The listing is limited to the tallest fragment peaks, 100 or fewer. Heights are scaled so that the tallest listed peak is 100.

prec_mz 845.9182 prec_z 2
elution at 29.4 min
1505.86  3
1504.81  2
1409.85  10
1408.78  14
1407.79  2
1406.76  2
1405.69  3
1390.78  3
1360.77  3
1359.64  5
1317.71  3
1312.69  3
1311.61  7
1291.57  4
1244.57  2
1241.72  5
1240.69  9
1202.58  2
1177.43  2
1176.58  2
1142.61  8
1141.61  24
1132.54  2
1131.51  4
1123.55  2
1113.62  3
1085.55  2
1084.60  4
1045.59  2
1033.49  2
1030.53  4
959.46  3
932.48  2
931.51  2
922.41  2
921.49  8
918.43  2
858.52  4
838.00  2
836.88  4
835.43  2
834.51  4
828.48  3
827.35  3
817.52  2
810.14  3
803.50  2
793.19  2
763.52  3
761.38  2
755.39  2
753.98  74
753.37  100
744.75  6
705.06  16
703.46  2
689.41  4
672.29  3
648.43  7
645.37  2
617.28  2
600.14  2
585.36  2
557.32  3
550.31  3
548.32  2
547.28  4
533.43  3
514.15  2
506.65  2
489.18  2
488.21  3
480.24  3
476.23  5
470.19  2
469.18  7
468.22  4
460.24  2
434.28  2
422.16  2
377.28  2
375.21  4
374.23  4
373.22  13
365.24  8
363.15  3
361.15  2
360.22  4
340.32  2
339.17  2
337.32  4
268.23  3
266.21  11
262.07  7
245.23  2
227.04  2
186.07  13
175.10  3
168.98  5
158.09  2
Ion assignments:
- y15(2+), 753.37
- y11, 1141.61
- y14(2+), 705.06
- y14, 1408.78
- b2, 186.07
- b3-NH3, 266.21
- y14 M+1, 1409.85
- y12, 1240.69
- y9, 921.49
- y11 M+1, 1142.61
- y6, 648.43
- y2, 262.07
- y13, 1311.61
- y4, 476.23
- b2-NH3, 168.98
- y12 M+1, 1241.72
- y10, 1084.60
- y3, 375.21
- y8, 834.51
- y5, 547.28
- y7, 763.52
- b6-NH3, 533.43
- y13 M+1, 1312.69
- y15, 1505.86
- b6, 550.31
- y14-H2O, 1390.78
- b4-NH3, 363.15
- b5-NH3, 434.28
- y8-NH3, 817.52
- y9 M+1, 922.41
- y8 M+1, 835.43
- y10 M+1, 1085.55
Rank 1: ANPPAVGYSADTATLDK (prob. 99%)
Mods: none
Molecular formula: C73H115N19O27
Error: +0.5 ppm
Matched intensity: 52%

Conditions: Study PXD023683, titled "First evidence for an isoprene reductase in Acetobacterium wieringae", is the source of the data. Experimental condition: organism: enrichment culture (Acetobacterium wieringae and Comamonas sp.); material: cells; medium: H2/bicarbonate minimal medium; treatment: no isoprene; time: 10 days. Proteins were proteolysed with trypsin. Acquisition: HCD on Orbitrap Fusion Lumos. MS2 resolution: low (0.5 m/z tolerance).